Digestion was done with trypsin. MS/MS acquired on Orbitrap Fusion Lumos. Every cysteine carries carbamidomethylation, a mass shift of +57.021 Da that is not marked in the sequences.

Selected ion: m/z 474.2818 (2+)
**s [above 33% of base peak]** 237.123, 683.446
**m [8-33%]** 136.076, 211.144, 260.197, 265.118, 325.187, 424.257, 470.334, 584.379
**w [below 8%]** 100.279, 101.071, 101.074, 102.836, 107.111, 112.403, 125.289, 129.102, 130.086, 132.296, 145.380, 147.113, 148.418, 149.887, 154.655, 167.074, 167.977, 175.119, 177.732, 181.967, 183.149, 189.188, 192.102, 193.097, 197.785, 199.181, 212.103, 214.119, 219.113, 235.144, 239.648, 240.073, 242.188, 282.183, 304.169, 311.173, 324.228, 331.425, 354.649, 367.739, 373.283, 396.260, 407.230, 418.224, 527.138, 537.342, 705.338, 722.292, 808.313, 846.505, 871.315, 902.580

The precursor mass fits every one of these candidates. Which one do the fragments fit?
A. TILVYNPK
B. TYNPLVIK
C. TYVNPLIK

C

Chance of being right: 0.99
Matched peaks:
129.102 → y1-H2O
130.086 → y1-NH3
136.076 → immonium Y
147.113 → y1
183.149 → PL-CO internal
211.144 → PL internal
212.103 → NP internal
214.119 → VN internal
237.123 → a2
242.188 → y2-H2O
260.197 → y2
265.118 → b2
311.173 → VNP internal
324.228 → PLI internal
325.187 → NPL internal
373.283 → y3
424.257 → VNPL internal
470.334 → y4
584.379 → y5
683.446 → y6
846.505 → y7